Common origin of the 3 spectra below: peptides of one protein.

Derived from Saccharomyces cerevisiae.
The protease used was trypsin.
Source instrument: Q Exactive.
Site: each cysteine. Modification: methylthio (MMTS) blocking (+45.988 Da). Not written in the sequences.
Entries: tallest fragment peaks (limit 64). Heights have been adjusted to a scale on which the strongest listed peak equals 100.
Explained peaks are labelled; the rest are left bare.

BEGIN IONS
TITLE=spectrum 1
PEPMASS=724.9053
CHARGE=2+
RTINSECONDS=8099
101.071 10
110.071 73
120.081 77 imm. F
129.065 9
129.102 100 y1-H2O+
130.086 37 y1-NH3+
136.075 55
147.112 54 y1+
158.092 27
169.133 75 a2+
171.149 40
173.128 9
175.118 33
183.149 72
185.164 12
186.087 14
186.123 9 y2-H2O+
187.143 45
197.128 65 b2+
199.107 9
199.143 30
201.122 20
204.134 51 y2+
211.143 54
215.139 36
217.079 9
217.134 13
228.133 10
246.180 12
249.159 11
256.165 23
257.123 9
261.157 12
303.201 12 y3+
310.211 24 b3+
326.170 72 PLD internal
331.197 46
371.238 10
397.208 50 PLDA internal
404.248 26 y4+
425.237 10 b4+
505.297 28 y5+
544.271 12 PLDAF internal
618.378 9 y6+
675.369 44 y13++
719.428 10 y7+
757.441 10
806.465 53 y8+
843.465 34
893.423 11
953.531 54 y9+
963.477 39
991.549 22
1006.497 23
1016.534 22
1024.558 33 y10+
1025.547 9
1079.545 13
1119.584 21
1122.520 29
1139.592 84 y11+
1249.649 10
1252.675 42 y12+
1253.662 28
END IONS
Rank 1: VPLDAFSTLTTVGK
Conf.: very high, 99%

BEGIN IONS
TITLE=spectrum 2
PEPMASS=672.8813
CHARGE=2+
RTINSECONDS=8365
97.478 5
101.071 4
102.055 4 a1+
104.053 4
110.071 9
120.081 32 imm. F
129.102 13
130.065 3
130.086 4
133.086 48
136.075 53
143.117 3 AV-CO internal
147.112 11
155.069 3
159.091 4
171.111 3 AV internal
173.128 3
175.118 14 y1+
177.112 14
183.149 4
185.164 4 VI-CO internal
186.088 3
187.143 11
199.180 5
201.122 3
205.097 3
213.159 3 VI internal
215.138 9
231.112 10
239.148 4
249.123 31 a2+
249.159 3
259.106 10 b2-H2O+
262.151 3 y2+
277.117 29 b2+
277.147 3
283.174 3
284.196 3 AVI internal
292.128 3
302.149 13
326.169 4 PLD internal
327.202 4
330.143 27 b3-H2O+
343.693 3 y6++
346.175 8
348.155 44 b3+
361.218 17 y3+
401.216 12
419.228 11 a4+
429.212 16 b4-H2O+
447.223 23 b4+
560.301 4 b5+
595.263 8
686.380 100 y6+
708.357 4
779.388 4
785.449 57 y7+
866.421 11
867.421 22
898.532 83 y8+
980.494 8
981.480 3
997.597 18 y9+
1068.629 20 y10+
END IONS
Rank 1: EFAVIVPLDVSR
Conf.: very high, 99%

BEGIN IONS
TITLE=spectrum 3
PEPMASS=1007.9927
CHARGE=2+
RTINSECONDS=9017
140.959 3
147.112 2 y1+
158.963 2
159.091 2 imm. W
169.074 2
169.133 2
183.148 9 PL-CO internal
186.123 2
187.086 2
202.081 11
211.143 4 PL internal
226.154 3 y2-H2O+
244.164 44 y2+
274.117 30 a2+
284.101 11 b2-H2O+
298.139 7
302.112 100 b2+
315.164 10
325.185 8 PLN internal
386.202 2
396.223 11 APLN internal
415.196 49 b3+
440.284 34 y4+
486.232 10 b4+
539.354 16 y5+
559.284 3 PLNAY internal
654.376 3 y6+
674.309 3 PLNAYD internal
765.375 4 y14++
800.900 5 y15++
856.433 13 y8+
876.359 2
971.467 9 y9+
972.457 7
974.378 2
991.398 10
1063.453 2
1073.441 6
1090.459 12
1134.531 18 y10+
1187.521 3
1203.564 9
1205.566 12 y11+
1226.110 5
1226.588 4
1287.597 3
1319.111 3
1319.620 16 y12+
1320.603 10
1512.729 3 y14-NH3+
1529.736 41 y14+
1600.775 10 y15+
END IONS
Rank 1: DWLAPLNAYDSDDVPVPK
Conf.: very high, 99%

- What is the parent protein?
  pH-response regulator protein palF/RIM8 (RIM8, P53179).

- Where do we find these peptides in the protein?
  EFAVIVPLDVSR (191-202), VPLDAFSTLTTVGK (348-361), DWLAPLNAYDSDDVPVPK (490-507).

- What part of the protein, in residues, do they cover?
  Sequence coverage: 44/542 residues, 8%.